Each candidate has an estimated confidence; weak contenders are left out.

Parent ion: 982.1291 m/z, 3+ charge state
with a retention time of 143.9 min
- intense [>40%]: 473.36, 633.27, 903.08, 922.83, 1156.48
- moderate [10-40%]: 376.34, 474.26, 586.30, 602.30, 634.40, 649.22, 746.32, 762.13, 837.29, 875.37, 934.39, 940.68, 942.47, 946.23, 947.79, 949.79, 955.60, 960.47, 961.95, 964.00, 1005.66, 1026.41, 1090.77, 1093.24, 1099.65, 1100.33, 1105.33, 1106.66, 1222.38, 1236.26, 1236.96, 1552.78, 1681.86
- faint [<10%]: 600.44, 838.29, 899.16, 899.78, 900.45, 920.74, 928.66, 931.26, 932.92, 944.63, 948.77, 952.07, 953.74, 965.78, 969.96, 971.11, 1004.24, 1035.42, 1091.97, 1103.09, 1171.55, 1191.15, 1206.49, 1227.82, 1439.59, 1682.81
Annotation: 376.34: y1; 473.36: y2; 633.27: y3; 875.37: y5; 1004.24: y6; 1105.33: y7; 1206.49: y8; 586.30: b3; 946.23: b6; 1093.24: b7; 1222.38: b8; 1439.59: b10; 1552.78: b11; 920.74: b14++; 1035.42: b16++; 1156.48: b18++; 1236.96: b19++; 961.95: b15-H2O++; 1026.41: b16-H2O++; 746.32: y4 or b4; 1100.33: y17++ or b17++; 474.26: y2 isotope; 634.40: y3 isotope
Suggested sequence: [TMT6plex]-C[Carbamidomethyl]PVC[Carbamidomethyl]LSM[Oxidation]EGC[Carbamidomethyl]LEGTTEEIC[Carbamidomethyl]PK[TMT6plex]
Assignment confidence: 99%
Elemental formula: C115[13C]8H204N28[15N]2O42S5
Precursor error: +3.1 ppm
Bonds covered: 13 of 20
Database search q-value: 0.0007
Protein's organism: Homo sapiens
Measured neutral mass: 2943.365 Da

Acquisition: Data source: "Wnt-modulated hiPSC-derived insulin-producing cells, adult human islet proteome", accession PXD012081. The sample comes from Homo sapiens. Sample details: run type: fraction series; material: hiPSC-derived pancreatic endocrine cells and adult pancreatic islets (mixed in TMT pool); extract: basic pH reversed-phase peptide fraction. The proteins underwent trypsin digestion. Data were collected with CID fragmentation on Orbitrap Fusion. MS2 resolution: low (0.5 m/z tolerance).